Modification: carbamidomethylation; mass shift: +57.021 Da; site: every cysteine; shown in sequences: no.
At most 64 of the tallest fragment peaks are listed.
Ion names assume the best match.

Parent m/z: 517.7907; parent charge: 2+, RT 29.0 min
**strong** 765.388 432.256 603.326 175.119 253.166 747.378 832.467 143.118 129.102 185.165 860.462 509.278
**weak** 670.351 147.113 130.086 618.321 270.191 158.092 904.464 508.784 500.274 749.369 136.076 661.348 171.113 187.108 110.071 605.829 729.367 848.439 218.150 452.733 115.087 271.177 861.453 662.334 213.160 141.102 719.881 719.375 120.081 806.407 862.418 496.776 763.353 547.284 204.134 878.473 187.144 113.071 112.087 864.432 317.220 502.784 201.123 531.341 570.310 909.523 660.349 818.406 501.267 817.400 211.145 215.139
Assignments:
* 175.119 = y1+
* 432.256 = y4+
* 547.284 = y5+
* 618.321 = y6+
* 765.388 = y7+
* 270.191 = b2+
* 603.326 = b5+
* 660.349 = b6+
* 747.378 = b7+
* 860.462 = b8+
* 158.092 = y1-NH3+
* 271.177 = y2-NH3+
* 904.464 = y8-NH3+
* 452.733 = y8-NH3++
* 253.166 = b2-NH3+
* 729.367 = b7-H2O+
* 832.467 = a8+
* 508.784 = precursor-H2O++
* 509.278 = precursor-NH3++
* 201.123 = internal SI
* 112.087 = immonium R-NH3
* 120.081 = immonium F
Suggested sequence: LRFADGSIR, probability 0.99
Chemical formula: C45H75N15O13; Calculated monoisotopic mass: 1033.5669 Da; Bond coverage: 7 of 8; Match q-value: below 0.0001; Precursor neutral mass: 1033.567 Da; Order not shown by the fragments: L1-R2

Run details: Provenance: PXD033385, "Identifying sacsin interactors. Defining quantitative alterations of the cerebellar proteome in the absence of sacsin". Organisms in this study: Homo sapiens and Mus musculus. Experimental condition: strain: C57BL/6; material: cerebellum; genotype: wild type; extract: whole tissue lysate (8 M urea); method: Orbitrap Exploris 480. The protein sample was treated with trypsin for digestion. Fragmentation mode: HCD.